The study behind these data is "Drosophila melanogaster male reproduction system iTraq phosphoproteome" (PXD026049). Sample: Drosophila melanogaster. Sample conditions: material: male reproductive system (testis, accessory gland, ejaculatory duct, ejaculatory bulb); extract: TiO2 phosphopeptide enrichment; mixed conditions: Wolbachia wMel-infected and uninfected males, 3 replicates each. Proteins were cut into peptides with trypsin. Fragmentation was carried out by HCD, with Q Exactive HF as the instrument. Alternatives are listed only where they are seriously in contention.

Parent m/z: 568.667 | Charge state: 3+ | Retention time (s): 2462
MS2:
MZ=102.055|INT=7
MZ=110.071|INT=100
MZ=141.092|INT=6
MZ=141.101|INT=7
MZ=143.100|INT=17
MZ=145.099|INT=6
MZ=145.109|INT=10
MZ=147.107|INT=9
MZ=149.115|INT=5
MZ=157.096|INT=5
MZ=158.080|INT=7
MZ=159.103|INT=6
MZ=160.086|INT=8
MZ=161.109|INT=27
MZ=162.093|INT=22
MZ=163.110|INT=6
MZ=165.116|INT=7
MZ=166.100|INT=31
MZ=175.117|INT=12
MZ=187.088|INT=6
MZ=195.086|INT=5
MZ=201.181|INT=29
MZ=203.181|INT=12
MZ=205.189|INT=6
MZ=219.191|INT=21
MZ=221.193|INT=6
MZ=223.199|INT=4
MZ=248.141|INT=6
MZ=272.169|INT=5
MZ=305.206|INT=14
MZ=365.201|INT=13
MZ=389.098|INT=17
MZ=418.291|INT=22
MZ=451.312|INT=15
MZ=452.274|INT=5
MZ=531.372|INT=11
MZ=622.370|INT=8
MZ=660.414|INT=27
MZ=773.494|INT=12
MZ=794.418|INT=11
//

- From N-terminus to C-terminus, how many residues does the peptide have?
  11 residues long.

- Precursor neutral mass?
  1702.979 Da; that is (m/z − 1.00728) times 3.

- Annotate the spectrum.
  451.31 = y1; 622.37 = y4; 794.42 = y6; 418.29 = b1; 531.37 = b2; 660.41 = b3; 773.49 = b4; 102.06 = immonium E; 110.07 = immonium H; 305.21 = cleaved tag

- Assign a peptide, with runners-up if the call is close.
  (itraq8)-LLELHGDGGGK(itraq8)
Reliability: 99%